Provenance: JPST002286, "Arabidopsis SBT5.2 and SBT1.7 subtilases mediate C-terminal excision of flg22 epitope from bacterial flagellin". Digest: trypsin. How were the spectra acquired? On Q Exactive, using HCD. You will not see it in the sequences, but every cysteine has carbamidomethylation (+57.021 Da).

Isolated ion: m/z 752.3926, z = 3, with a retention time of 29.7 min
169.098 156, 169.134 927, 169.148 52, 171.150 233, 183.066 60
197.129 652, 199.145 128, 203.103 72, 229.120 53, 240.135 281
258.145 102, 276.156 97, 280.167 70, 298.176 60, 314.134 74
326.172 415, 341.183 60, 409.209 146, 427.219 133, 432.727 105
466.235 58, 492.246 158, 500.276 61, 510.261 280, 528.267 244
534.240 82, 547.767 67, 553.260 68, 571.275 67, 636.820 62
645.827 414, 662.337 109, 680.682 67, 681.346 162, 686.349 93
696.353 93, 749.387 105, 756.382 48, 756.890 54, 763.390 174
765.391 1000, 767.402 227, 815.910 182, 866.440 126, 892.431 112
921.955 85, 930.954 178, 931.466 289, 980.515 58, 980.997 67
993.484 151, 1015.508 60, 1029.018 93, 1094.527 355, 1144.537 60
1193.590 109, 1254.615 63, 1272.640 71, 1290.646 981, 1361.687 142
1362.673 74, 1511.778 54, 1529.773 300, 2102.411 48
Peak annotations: 276.156 is y2, 203.103 is y3++, 534.240 is y4, 662.337 is y5, 763.390 is y6, 892.431 is y7, 993.484 is y8, 1094.527 is y9, 547.767 is y9++, 1193.590 is y10, 1290.646 is y11, 645.827 is y11++, 1361.687 is y12, 681.346 is y12++, 1529.773 is y14, 765.391 is y14++, 815.910 is y15++, 866.440 is y16++, 930.954 is y17++, 1029.018 is y19++, 686.349 is y19+++, 199.145 is b2, 258.145 is y2-H2O, 1272.640 is y11-H2O, 636.820 is y11-H2O++, 756.382 is y14-H2O++, 921.955 is y17-H2O++, 171.150 is a2, 169.098 is int PA, 169.134 is int VP-CO, 197.129 is int VP, 229.120 is int VE, 240.135 is int PAA, 280.167 is int PVT-H2O, 298.176 is int PVT, 326.172 is int PVE, 341.183 is int TPAA, 427.219 is int PVET, 528.267 is int PVETT, 756.890 is y14-H2O++ 13C
Likeliest peptide: VVPVETTPAAPVTTETKEEEK
Probability: 99%
Mods: none
Molecular formula: C98H163N23O37
Mass error: -0.9 ppm
Matched intensity: 79%
Bond coverage: 16 of 20
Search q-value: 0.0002
Measured neutral mass: 2254.156 Da
Order not fixed by the main ion series: P3-V4, P8-A9, E20-K21